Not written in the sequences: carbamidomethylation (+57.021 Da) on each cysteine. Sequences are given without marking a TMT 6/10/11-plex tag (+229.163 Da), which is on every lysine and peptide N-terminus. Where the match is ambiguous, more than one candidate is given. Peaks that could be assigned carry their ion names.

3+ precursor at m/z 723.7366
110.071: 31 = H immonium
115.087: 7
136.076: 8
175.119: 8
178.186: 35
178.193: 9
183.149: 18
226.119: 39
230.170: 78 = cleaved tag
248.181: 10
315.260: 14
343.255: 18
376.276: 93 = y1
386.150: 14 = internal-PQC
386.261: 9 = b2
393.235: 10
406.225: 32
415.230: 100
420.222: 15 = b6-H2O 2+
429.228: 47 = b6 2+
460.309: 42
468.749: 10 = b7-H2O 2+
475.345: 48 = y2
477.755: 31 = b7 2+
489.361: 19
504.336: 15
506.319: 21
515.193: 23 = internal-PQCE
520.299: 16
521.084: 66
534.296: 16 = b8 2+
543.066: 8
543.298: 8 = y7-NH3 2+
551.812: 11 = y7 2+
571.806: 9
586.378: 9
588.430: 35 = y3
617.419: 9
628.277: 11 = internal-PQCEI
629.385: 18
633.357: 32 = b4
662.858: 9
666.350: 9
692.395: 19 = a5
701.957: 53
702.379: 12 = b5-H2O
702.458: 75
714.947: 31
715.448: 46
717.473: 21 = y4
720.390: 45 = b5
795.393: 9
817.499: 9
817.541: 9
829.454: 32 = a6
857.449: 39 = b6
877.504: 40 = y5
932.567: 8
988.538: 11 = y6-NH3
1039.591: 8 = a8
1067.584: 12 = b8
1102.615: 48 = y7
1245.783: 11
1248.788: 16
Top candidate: GVGW[Trp->Kynurenin]SHPLPQCEIVK (0.85)
Matched intensity: 49%; Backbone bonds with an ion: 11 of 14; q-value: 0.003; Organism: Homo sapiens; Order taken from the database: G1-V2, G3-W4, P9-Q10

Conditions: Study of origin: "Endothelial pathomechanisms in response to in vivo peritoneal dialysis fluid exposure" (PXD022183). The sample was taken from Homo sapiens. The proteins had been digested by trypsin. The instrument was Q Exactive, and the fragmentation method was HCD.